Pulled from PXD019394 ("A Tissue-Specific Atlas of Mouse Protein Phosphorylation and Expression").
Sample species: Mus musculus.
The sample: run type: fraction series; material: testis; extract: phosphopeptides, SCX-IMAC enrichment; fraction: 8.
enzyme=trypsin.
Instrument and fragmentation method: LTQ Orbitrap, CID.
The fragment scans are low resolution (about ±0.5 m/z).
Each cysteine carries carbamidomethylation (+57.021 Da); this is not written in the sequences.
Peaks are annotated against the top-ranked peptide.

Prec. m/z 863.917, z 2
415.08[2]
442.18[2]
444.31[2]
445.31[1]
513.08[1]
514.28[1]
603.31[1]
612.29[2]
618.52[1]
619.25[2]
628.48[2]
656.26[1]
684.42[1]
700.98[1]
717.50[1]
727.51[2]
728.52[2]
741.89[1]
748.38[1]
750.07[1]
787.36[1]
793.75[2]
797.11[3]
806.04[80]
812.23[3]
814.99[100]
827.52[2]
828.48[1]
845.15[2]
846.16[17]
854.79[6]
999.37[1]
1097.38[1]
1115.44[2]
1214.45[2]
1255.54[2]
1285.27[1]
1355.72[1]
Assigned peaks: 513.08 y4; 612.29 y5 +V; 812.23 y7 +AE; 1115.44 b10; 1214.45 b11 +V; 415.08 y4-98; 814.99 precursor-98^2+; 854.79 precursor-18^2+
Suggested sequence: EVQTSELKAEVAS(+79.97)QK
Estimated probability: 0.99
Other contenders: n/a
PTMs: phosphorylation on S13
Elemental formula: C69H120N19O30P
Bonds covered: 3 of 14
Source protein: Band 4.1-like protein 2 (Epb41l2, O70318)
Protein positions: 189-203
Protein's organism: Mus musculus
Observed mass: 1725.819 Da
Order not fixed by the main ion series: E1-K8, A9-E10, A12-K15